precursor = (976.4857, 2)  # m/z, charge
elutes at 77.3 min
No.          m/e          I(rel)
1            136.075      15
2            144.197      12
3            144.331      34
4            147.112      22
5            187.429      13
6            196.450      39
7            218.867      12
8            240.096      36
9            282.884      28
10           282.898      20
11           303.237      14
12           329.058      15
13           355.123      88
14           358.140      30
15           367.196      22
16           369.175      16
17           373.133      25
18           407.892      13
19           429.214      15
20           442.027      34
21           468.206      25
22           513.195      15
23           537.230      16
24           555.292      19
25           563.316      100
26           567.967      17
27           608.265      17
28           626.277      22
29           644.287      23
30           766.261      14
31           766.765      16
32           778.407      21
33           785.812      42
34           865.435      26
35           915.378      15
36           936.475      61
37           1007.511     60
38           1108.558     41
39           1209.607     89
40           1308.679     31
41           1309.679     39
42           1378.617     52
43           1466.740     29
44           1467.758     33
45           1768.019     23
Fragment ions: 147.112 y1 +K | 367.196 y3 +GY | 563.316 y5 +PV | 778.407 y7 +SQ | 865.435 y8 +S | 936.475 y9 +A | 1007.511 y10 +A | 1108.558 y11 +T | 1209.607 y12 +T | 1308.679 y13 +V | 1466.740 y15 +SA | 373.133 b3 +EQD | 644.287 b6 +LSA | 240.096 b2-H2O | 355.123 b3-H2O | 468.206 b4-H2O | 626.277 b6-H2O | 136.075 imm(Y) | 1309.679 y13 M+1
Call: EQDLSAVTTAASSQPVGYK
Est. probability: 0.99
Alternatives: -
Chemical formula: C83H134N22O32; Calculated monoisotopic mass: 1950.9535 Da; Precursor mass error: +1.7 ppm; Share of listed intensity explained: 57%; Bond coverage: 12 of 18; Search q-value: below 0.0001; Protein match: Protein CASC3 (casc3, A0A671WEZ2); Taxon: Sparus aurata; Order taken from the database: E1-D3, S5-A6, S13-Q14, P15-V16, G17-Y18

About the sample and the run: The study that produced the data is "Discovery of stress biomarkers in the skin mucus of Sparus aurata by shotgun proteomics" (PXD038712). Species: Sparus aurata. Sample details: material: skin mucus; treatment: repeated net-handling. Protease for the digest: trypsin. Instrument for these spectra: Q Exactive.